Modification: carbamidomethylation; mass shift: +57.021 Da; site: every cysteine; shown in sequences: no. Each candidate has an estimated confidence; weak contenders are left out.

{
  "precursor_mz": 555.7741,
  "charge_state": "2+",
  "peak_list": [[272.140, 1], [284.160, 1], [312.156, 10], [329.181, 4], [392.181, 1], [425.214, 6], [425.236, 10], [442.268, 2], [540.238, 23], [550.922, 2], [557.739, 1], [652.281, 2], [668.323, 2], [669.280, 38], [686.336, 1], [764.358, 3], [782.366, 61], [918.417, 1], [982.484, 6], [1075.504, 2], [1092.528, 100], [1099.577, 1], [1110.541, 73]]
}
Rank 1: QK[Lactyl]LEDSYR
Confidence in the match: favoured
Neutral mass: 1109.534 Da
Peaks accounted for: {"1110.54": "parent", "782.37": "y6", "669.28": "y5", "540.24": "y4", "312.16": "b2-NH3", "425.24": "b3-NH3", "982.48": "y7", "425.21": "y3", "329.18": "b2", "764.36": "y6-H2O", "668.32": "b5-H2O", "442.27": "b3", "686.34": "b5", "918.42": "b7-H2O"}

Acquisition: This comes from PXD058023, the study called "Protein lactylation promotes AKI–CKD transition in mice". Sample source (organism): Mus musculus. Protein digestion was performed with trypsin. The data come from timsTOF Pro. Fragments with a clear isotope pattern were recalculated as singly charged ions.